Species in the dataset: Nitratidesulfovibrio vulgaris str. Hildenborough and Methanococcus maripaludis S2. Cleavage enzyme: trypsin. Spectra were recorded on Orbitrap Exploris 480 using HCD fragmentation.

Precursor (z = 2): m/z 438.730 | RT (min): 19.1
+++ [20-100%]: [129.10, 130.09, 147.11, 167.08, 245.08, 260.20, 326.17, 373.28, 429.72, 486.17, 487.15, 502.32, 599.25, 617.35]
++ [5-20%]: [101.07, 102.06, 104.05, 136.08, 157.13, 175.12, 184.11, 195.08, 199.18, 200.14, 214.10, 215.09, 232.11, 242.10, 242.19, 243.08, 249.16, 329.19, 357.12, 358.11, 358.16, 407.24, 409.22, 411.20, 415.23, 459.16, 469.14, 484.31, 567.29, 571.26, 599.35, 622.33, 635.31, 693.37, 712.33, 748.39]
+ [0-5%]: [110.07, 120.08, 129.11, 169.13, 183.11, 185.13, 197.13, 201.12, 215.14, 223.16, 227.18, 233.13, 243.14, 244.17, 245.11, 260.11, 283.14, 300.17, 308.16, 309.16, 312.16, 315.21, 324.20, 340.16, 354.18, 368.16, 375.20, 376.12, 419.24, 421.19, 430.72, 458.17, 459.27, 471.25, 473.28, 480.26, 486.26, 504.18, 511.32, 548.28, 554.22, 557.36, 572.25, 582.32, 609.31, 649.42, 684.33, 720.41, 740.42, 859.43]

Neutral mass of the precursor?
With 1.00728 as the proton mass, (m/z − 1.00728) × 2 = 875.445 Da.

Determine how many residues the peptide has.
The peptide has 7 residues.

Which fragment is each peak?
| m/z | ion |
|---|---|
| 147.11 | y1 +K |
| 260.20 | y2 +L |
| 373.28 | y3 +I |
| 502.32 | y4 +E |
| 617.35 | y5 +D |
| 748.39 | y6 +M |
| 260.11 | b2 +QM |
| 504.18 | b4 +DE |
| 129.10 | y1-H2O |
| 130.09 | y1-NH3 |
| 242.19 | y2-H2O |
| 484.31 | y4-H2O |
| 300.17 | y5-H2O 2+ |
| 242.10 | b2-H2O |
| 243.08 | b2-NH3 |
| 357.12 | b3-H2O |
| 358.11 | b3-NH3 |
| 486.17 | b4-H2O |
| 487.15 | b4-NH3 |
| 599.25 | b5-H2O |
| 101.07 | a1 |
| 232.11 | a2 |
| 429.72 | precursor-H2O 2+ |
| 199.18 | internal IL-CO |
| 215.14 | internal EI-CO |
| 227.18 | internal IL |
| 243.14 | internal EI |
| 245.08 | internal DE |
| 358.16 | internal DEI |
| 376.12 | internal MDE |
| 471.25 | internal DEIL |
| 102.06 | immonium E |
| 104.05 | immonium M |

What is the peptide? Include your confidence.
QMDEILK, probability 99%

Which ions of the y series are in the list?
y1, y2, y3, y4, y5 and y6.

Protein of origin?
Ornithine carbamoyltransferase (argF, Q6LZS1, Methanococcus maripaludis), residues 232 to 238.

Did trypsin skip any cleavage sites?
No missed cleavages.

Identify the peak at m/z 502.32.
Peak at m/z 502.32, assigned y4: the last 4 residues (EILK), charge 1+.